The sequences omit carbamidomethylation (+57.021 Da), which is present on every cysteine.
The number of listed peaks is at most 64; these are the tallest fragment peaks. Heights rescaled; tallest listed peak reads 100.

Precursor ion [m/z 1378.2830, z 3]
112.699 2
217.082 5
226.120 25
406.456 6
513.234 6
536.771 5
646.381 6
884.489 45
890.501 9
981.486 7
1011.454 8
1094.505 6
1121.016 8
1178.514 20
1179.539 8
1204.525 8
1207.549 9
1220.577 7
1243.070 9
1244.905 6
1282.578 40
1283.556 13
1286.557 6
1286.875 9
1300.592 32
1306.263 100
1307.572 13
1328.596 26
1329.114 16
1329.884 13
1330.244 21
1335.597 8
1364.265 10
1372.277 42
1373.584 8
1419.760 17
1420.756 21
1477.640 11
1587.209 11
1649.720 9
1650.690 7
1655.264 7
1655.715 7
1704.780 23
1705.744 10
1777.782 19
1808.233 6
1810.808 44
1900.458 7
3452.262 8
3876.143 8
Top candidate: TDAPQPDVKEEEEEKEEEKDKGDEEEEGEEKLEEK [probable]
Modified residues: none
Calculated monoisotopic mass: 4131.8139 Da
Source protein: Calnexin (CANX, P27824)
Species: Homo sapiens
Annotated peaks:
217.08: b2
513.23: b5
536.77: y9-H2O++
646.38: y5
1121.02: b19++
1178.51: b20++
1204.53: y20++
1282.58: y32+++
1306.26: y33+++
1328.60: b23++
1372.28: precursor-H2O+++
1477.64: y12
1649.72: y14
1704.78: y28++
1777.78: y15
1810.81: y30++

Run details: This sample is of Homo sapiens origin. Proteins were digested with trypsin. Fragmentation by HCD.